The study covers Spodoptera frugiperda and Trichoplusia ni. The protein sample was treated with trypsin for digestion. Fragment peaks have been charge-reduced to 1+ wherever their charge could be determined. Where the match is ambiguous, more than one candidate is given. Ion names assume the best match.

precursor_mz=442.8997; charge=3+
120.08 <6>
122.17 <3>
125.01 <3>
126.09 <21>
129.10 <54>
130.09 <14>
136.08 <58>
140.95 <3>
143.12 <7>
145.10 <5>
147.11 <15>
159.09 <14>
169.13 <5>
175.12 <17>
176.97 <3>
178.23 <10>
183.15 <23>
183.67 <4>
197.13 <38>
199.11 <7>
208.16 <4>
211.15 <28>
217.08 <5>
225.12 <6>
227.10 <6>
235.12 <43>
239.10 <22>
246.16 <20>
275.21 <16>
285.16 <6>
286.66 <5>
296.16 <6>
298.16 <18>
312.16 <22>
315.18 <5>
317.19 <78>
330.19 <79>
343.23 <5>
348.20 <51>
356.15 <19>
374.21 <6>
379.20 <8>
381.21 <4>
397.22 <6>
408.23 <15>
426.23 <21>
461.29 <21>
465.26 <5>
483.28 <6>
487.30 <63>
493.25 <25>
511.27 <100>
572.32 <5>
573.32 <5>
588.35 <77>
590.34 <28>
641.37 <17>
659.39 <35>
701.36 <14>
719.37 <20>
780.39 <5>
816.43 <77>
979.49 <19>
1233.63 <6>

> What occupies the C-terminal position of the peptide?
The residue is lysine (K).

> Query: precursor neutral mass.
1325.677 Da = 3 × (m/z − 1.00728).

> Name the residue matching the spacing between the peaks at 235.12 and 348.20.
For a gap of 113.08, the match is leucine or isoleucine (L/I), with residue mass 113.08.

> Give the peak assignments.
| m/z | ion |
|---|---|
| 147.11 | y1 +K |
| 275.21 | y2 +K |
| 461.29 | y3 +W |
| 719.37 | y5 +EE |
| 816.43 | y6 +P |
| 979.49 | y7 +Y |
| 397.22 | y9³⁺ +PL |
| 235.12 | b2 +HP |
| 348.20 | b3 +L |
| 511.27 | b4 +Y |
| 129.10 | y1-H2O |
| 130.09 | y1-NH3 |
| 572.32 | y4-H2O |
| 286.66 | y4-H2O²⁺ |
| 701.36 | y5-H2O |
| 330.19 | b3-H2O |
| 493.25 | b4-H2O |
| 183.15 | internal-PL-CO |
| 199.11 | internal-PE-CO |
| 211.15 | internal-PL |
| 227.10 | internal-PE |
| 315.18 | internal-WK |
| 356.15 | internal-PEE |
| 374.21 | internal-PLY |
| 136.08 | imm(Y) |
| 159.09 | imm(W) |

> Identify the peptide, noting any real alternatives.
HPLYPEEWKK
Conf.: near certain, 99%